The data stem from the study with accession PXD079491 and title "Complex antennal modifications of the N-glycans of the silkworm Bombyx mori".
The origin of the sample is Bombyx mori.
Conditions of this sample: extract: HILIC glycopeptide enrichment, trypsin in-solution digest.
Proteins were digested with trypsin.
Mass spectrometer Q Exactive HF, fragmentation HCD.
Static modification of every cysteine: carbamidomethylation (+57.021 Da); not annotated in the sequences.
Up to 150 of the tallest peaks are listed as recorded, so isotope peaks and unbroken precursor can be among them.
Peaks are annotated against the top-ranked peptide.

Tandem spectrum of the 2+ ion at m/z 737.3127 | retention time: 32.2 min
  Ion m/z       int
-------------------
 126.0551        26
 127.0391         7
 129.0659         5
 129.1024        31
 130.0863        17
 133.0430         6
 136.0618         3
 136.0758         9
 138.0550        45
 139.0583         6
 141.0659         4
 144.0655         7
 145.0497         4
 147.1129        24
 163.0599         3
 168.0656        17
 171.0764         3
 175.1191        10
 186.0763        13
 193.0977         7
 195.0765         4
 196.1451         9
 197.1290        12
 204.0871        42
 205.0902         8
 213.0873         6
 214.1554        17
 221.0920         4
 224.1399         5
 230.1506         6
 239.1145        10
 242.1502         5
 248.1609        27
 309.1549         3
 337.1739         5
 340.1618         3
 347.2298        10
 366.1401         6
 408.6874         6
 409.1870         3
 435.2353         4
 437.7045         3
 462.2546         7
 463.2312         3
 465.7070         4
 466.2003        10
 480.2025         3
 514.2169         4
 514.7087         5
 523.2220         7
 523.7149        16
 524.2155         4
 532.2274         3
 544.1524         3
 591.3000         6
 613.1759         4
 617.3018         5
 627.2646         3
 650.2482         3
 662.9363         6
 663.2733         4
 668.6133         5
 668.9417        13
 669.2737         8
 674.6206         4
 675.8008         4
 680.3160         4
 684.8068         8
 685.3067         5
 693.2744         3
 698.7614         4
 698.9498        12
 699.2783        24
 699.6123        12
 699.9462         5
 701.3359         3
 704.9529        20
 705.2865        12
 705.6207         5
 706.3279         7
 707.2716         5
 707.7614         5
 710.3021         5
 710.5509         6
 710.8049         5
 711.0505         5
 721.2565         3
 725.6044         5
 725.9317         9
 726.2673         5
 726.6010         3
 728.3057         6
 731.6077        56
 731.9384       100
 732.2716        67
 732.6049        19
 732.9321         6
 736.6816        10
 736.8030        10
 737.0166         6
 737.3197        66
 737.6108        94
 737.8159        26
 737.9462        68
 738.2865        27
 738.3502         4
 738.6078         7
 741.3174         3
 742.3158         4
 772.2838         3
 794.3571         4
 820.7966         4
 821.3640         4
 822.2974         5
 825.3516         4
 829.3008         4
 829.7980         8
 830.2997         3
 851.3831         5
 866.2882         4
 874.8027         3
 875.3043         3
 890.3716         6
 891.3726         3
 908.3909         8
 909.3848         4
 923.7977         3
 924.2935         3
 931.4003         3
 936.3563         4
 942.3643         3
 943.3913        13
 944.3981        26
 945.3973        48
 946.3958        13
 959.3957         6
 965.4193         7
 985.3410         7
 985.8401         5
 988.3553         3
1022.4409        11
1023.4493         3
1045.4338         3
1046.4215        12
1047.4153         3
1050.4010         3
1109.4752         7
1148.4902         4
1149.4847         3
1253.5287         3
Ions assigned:
136.08	immonium Y
175.12	y1
193.10	a2
221.09	b2
627.26	y16 2+
680.32	y7
728.31	precursor-H2O 2+
794.36	y9
851.38	y10
908.39	y11
965.42	y12
1022.44	y13
1023.45	y13 isotope
1109.48	y14
1253.53	y16
Top hit: GYGSSGGGGGGGGGGNYR - 0.90
Mods: none
Theoretical neutral mass: 1472.6029 Da
Precursor error: +5.4 ppm
Bond coverage: 9 of 17
Source protein: RRM domain-containing protein (733137, A0A8R2G9Y2)
Protein positions: 128-145
Organism: Bombyx mori
Order not fixed by the main ion series: G1-Y2, G3-S4, G12-Y17